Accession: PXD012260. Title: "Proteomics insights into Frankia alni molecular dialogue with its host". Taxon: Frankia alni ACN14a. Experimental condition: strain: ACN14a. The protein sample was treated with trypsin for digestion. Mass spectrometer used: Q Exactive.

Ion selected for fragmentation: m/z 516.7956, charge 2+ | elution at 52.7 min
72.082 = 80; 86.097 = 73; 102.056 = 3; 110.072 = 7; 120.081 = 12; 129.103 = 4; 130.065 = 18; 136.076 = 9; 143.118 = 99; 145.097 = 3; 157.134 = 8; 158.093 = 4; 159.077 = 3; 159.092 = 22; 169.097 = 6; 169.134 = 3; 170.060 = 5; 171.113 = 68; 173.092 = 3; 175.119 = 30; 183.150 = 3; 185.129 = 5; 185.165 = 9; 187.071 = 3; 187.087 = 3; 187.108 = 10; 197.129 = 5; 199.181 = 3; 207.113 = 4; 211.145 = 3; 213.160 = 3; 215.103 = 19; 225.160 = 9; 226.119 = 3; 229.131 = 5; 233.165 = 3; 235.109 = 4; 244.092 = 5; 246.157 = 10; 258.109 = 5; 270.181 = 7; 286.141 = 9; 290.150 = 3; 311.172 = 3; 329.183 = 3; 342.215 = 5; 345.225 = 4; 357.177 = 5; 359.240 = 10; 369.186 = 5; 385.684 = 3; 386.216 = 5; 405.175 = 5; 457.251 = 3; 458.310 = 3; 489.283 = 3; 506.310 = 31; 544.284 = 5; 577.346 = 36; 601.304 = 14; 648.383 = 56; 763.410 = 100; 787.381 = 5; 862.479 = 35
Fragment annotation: 175.119 is y1 +R, 246.157 is y2 +A, 359.240 is y3 +L, 506.310 is y4 +F, 577.346 is y5 +A, 648.383 is y6 +A, 763.410 is y7 +D, 862.479 is y8 +V, 171.113 is b2 +GL, 270.181 is b3 +V, 158.093 is y1-NH3, 229.131 is y2-NH3, 342.215 is y3-NH3, 489.283 is y4-NH3, 143.118 is a2, 157.134 is internal LA-CO, 159.077 is internal DA-CO, 185.129 is internal LA, 185.165 is internal LV-CO, 187.071 is internal DA, 187.108 is internal VD-CO, 213.160 is internal LV, 215.103 is internal VD, 258.109 is internal DAA, 286.141 is internal VDA, 290.150 is internal AAF, 357.177 is internal VDAA, 405.175 is internal DAAF, 72.082 is V immonium, 86.097 is L/I immonium, 120.081 is F immonium
Call: GLVDAAFLAR
Confidence: 0.99
PTMs: none
Theoretical neutral mass: 1031.5764 Da
Cleavages seen: 8 of 9
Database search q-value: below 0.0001
Species: Frankia alni
Observed mass: 1031.577 Da